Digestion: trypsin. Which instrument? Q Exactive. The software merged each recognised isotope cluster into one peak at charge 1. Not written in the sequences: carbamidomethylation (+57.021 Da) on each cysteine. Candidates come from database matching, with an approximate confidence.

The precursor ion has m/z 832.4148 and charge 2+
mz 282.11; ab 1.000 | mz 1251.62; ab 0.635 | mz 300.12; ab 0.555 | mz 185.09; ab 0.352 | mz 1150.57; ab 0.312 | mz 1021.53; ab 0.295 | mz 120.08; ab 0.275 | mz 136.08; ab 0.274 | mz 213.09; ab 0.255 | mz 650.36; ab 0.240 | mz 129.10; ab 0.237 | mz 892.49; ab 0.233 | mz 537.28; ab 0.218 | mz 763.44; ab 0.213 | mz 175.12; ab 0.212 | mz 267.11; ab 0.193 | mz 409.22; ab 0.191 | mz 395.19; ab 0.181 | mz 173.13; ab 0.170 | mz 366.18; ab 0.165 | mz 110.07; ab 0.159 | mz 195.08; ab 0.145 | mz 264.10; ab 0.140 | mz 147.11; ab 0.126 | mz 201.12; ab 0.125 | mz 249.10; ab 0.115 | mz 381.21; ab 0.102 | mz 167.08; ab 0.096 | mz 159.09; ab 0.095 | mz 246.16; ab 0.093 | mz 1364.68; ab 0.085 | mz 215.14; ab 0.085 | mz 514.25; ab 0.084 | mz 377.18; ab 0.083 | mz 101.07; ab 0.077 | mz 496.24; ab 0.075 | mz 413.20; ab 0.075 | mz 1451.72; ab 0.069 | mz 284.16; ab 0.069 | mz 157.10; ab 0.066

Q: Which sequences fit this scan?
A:
1. DPSLTEEELLQYAR, probability 99%

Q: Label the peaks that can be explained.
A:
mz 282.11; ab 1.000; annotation b3-H2O | mz 1251.62; ab 0.635; annotation y10 | mz 300.12; ab 0.555; annotation b3 | mz 185.09; ab 0.352; annotation a2 | mz 1150.57; ab 0.312; annotation y9 | mz 1021.53; ab 0.295; annotation y8 | mz 120.08; ab 0.275; annotation n/a | mz 136.08; ab 0.274; annotation Imm-Y | mz 213.09; ab 0.255; annotation b2 | mz 650.36; ab 0.240; annotation y5 | mz 129.10; ab 0.237; annotation n/a | mz 892.49; ab 0.233; annotation y7 | mz 537.28; ab 0.218; annotation y4 | mz 763.44; ab 0.213; annotation y6 | mz 175.12; ab 0.212; annotation y1 | mz 267.11; ab 0.193; annotation n/a | mz 409.22; ab 0.191; annotation y3 | mz 395.19; ab 0.181; annotation b4-H2O | mz 173.13; ab 0.170; annotation internal SL-CO | mz 366.18; ab 0.165; annotation n/a | mz 110.07; ab 0.159; annotation n/a | mz 195.08; ab 0.145; annotation b2-H2O | mz 264.10; ab 0.140; annotation n/a | mz 147.11; ab 0.126; annotation n/a | mz 201.12; ab 0.125; annotation internal SL | mz 249.10; ab 0.115; annotation n/a | mz 381.21; ab 0.102; annotation n/a | mz 167.08; ab 0.096; annotation n/a | mz 159.09; ab 0.095; annotation n/a | mz 246.16; ab 0.093; annotation y2 | mz 1364.68; ab 0.085; annotation n/a | mz 215.14; ab 0.085; annotation internal LT | mz 514.25; ab 0.084; annotation b5 | mz 377.18; ab 0.083; annotation n/a | mz 101.07; ab 0.077; annotation Imm-Q | mz 496.24; ab 0.075; annotation b5-H2O | mz 413.20; ab 0.075; annotation b4 | mz 1451.72; ab 0.069; annotation y12 | mz 284.16; ab 0.069; annotation n/a | mz 157.10; ab 0.066; annotation n/a

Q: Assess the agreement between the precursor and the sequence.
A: m/z (calc) = 832.4123; error = +3.0 ppm.

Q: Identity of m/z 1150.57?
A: m/z: 1150.57 | Ion: y9 | Description: the last 9 residues (EEELLQYAR), charge 1+